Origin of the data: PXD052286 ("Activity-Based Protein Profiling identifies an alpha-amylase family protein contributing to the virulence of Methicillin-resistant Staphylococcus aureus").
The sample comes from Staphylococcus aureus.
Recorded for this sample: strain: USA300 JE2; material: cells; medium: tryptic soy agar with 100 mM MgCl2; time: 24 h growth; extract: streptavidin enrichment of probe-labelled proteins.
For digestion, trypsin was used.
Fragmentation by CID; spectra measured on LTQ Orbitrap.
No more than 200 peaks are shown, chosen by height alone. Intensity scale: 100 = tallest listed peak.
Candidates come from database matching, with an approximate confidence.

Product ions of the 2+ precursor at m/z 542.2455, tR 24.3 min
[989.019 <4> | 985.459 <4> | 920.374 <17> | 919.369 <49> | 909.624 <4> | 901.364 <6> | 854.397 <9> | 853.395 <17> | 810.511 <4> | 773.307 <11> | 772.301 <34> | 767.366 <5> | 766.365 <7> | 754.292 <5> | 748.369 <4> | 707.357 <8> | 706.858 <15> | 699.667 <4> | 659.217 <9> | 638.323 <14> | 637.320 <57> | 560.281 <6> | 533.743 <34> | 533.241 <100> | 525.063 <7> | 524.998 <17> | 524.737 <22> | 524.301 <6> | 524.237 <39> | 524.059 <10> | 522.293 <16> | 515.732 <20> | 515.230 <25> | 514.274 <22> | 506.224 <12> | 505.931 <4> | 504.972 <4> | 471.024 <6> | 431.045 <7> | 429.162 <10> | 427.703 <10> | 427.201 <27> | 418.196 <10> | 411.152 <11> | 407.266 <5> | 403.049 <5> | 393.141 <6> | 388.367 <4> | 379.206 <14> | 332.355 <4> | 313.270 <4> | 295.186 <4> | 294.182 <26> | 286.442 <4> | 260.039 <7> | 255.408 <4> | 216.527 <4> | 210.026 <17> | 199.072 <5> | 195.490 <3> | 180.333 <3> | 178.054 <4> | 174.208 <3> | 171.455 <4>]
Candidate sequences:
#1 ETSEDDLFK	0.99
Mods: none; Elemental formula: C46H70N10O20; Theoretical neutral mass: 1082.4768 Da; Cleavages seen: 6 of 8; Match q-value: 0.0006; From protein: Imidazolonepropionase (hutI, P64417); Residues: 117-125; Taxon: Staphylococcus aureus; Observed mass: 1082.476 Da; Order not fixed by the main ion series: E1-T2, F8-K9
Peak annotations: 294.182: y2, 407.266: y3, 522.293: y4, 637.320: y5, 766.365: y6, 853.395: y7, 427.201: y7²⁺, 418.196: y7-H2O²⁺, 429.162: b4-H2O, 659.217: b6-H2O, 772.301: b7-H2O, 919.369: b8-H2O, 533.241: prec-H2O²⁺, 295.186: y2 13C, 427.703: y7²⁺ 13C, 533.743: prec-H2O²⁺ 13C, 638.323: y5 13C, 767.366: y6 13C, 773.307: b7-H2O 13C, 854.397: y7 13C, 920.374: b8-H2O 13C